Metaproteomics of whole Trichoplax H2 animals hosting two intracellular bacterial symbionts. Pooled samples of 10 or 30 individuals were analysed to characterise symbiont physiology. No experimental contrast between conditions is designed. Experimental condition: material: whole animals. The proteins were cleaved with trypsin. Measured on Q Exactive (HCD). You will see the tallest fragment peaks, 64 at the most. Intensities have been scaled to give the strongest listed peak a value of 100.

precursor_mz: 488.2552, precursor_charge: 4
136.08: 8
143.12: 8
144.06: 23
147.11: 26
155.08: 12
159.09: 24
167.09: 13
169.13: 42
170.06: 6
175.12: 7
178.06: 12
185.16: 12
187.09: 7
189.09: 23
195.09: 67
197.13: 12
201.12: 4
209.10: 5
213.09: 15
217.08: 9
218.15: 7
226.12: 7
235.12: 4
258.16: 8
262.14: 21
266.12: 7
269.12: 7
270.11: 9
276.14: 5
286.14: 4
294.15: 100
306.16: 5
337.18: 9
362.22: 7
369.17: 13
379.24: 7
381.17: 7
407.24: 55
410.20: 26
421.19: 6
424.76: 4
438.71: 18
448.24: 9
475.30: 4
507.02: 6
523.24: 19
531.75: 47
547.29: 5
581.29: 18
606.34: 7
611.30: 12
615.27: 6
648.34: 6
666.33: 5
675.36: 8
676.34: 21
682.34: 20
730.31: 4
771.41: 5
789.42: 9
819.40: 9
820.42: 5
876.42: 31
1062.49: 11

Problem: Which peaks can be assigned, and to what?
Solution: immonium Y = 136.08 | y1 = 147.11 | immonium W = 159.09 | a2 = 167.09 | b2 = 195.09 | internal HA = 209.10 | internal PN(deam) = 213.09 | y2 = 262.14 | internal GHA = 266.12 | internal PN(deam)G = 270.11 | b3-H2O = 276.14 | internal N(deam)GL = 286.14 | b3 = 294.15 | y5^2 = 306.16 | a4 = 379.24 | internal WGH = 381.17 | b4 = 407.24 | y7^2 = 410.20 | y8^2 = 438.71 | y4 = 448.24 | y9-NH3^2 = 523.24 | y9^2 = 531.75 | y10^2 = 581.29 | y5 = 611.30 | a7 = 648.34 | y12^2 = 666.33 | b7 = 676.34 | y6 = 682.34 | b8-H2O = 771.41 | b8 = 789.42 | y7 = 819.40 | y8 = 876.42 | y9 = 1062.49

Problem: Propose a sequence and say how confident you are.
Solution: GHVLPN(deam)GLVWGHAYSVDK (prob. 0.85)

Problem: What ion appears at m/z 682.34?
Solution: m/z 682.34, ion y6, the last 6 residues (AYSVDK), charge 1+.

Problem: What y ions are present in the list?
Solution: y1, y2, y4, y5, y6, y7, y8, y9, y10 and y12.

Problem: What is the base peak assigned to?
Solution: That peak, m/z 294.15, is b3: the first 3 residues (GHV), charge 1+.